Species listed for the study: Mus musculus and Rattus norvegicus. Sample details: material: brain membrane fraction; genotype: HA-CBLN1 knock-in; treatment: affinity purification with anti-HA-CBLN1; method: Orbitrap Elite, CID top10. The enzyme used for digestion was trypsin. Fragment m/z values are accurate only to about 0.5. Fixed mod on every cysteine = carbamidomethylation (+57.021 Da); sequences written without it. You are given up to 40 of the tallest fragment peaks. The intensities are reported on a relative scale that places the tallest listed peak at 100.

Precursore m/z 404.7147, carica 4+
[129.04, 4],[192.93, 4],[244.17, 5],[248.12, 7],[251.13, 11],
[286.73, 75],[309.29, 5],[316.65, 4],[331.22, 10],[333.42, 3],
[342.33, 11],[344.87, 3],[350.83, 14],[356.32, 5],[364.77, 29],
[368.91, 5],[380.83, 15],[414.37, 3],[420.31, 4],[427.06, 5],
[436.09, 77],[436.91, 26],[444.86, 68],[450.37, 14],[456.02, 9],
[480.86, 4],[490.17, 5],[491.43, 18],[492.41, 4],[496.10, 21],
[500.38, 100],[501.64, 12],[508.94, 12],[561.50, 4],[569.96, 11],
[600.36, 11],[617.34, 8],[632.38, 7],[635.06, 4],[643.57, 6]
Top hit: LHWYQQKPGFSPK
How sure: 0.99
PTMs: none | Molecular formula: C78H110N20O18 | Calculated monoisotopic mass: 1614.8307 Da | Precursor mass error: -0.6 ppm | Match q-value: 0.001 | Measured neutral mass: 1614.830 Da | Cleavage: one end was not made by the enzyme | Order not fixed by the main ion series: W3-Y4, P8-G9, P12-K13
Fragment matches: 444.86 [y8^2], 364.77 [b5^2], 380.83 [y7^2], 501.64 [y12^3], 508.94 [y9^2], 251.13 [b2], 600.36 [b4], 569.96 [b9^2], 331.22 [y3], 456.02 [y11^3], 632.38 [y6], 643.57 [b10^2], 244.17 [y2], 316.65 [y6^2]